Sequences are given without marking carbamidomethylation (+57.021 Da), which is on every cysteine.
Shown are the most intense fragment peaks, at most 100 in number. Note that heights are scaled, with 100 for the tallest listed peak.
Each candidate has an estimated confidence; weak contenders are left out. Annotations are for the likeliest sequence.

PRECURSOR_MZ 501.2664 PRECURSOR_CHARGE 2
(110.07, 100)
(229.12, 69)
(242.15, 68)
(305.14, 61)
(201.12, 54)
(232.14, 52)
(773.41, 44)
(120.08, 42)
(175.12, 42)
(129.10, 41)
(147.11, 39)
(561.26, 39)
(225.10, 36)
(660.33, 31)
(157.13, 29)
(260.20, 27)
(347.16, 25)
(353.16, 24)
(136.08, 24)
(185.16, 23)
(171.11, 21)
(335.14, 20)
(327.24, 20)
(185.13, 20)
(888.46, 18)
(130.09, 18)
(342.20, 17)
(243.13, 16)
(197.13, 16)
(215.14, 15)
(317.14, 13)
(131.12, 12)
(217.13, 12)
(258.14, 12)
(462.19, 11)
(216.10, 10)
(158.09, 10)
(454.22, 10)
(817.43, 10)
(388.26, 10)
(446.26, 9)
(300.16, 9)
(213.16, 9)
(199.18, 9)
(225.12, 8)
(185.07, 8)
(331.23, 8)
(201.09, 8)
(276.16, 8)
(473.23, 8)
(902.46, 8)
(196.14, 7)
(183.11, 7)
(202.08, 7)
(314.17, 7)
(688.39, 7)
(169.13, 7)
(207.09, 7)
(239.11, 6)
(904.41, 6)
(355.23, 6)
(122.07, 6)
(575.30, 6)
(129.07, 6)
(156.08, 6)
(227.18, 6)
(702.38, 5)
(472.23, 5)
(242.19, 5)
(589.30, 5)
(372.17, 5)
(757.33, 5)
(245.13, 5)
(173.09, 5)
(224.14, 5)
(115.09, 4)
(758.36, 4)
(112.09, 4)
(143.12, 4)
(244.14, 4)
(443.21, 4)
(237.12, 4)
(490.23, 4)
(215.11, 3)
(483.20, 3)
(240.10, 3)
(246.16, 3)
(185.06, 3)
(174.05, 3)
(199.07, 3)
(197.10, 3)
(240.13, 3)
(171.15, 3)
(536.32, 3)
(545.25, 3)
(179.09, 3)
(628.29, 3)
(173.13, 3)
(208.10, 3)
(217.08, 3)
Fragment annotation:
| m/z | ion |
|---|---|
| 175.12 | y1 |
| 232.14 | y2 |
| 462.19 | y4 |
| 561.26 | y5 |
| 660.33 | y6 |
| 773.41 | y7 |
| 902.46 | y8 |
| 229.12 | b2 |
| 342.20 | b3 |
| 158.09 | y1-NH3 |
| 215.11 | y2-NH3 |
| 201.12 | a2 |
| 314.17 | VVD internal |
| 112.09 | R-NH3 immonium |
Putative peptide: VELVVDDGR, probability 99%
Chemical formula: C42H72N12O16 | Theoretical neutral mass: 1000.5189 Da | Precursor mass error: -0.7 ppm | Matched intensity: 26% | Bonds covered: 7 of 8 | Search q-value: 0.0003 | Residues the ladder does not order: none

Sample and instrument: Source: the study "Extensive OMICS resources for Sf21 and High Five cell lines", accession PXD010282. Species in the dataset: Spodoptera frugiperda and Trichoplusia ni. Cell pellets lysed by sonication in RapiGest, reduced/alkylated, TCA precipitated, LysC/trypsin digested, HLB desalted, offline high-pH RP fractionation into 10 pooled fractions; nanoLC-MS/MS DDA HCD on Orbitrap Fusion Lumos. Sample details: strain: Sf21; material: cells; extract: tryptic peptides, high pH reversed-phase prefractionated; method: MaxQuant Andromeda peak list, HCD FTMS. Peptides were generated by digestion with trypsin. Multiply charged fragments may be listed at their singly charged m/z, since the data were charge-deconvoluted.